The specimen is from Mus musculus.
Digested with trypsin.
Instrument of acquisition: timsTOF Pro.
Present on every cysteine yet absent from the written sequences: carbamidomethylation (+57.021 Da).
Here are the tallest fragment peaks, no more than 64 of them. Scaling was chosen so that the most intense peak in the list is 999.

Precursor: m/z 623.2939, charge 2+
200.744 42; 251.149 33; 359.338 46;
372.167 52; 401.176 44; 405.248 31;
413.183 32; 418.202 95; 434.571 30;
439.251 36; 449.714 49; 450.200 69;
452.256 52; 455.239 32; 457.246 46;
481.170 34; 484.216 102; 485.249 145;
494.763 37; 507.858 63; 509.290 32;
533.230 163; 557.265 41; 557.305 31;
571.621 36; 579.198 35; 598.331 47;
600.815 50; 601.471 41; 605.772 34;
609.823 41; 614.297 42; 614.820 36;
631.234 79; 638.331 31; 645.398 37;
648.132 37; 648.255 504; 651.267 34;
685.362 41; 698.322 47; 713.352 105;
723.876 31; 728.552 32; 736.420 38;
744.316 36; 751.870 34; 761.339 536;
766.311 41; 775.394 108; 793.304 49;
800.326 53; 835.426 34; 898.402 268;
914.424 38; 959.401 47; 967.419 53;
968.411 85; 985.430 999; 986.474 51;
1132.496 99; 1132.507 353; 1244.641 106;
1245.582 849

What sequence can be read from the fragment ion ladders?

For the precursor at m/z 623.2939 in charge state 2+, the neutral mass is 1244.573 Da.

y ions in order from the C-terminus, measured from water plus a proton (19.018):
y(n) 418.202: +399.184 = a gap (residues unknown)
y(n) 533.230: +115.028 = D
y(n) 648.255: +115.025 = D
y(n) 761.339: +113.084 = L/I
y(n) 898.402: +137.063 = H
y(n) 985.430: +87.028 = S
y(n) 1132.507: +147.077 = F
MH+ minus the last y ion: 113.07 = L/I

b series read N-terminus first; origin at a proton (1.007):
b(n) 485.249: +484.242 = a gap (residues unknown)
b(n) 598.331: +113.082 = L/I
b(n) 713.352: +115.021 = D

Sequence with mass gaps: LFSHLDD<399.184>. Any L could be I.

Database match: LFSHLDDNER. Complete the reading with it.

NER accounts for the 399.184 gap (calc. 399.187).
Total: 1244.579 Da calculated, 1244.573 Da from the precursor.

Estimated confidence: very strong, 99%
Labelled peaks: 985.430 (y8); 1245.582 (p); 761.339 (y6); 648.255 (y5); 1132.507 (y9); 898.402 (y7); 533.230 (y4); 485.249 (b4); 713.352 (b6); 484.216 (y8-H2O 2+); 418.202 (y3); 968.411 (y8-NH3); 631.234 (y5-NH3); 967.419 (y8-H2O); 372.167 (y6-H2O 2+); 598.331 (b5); 401.176 (y3-NH3); 614.297 (p-H2O 2+); 685.362 (a6); 744.316 (y6-NH3); 251.149 (internal HL)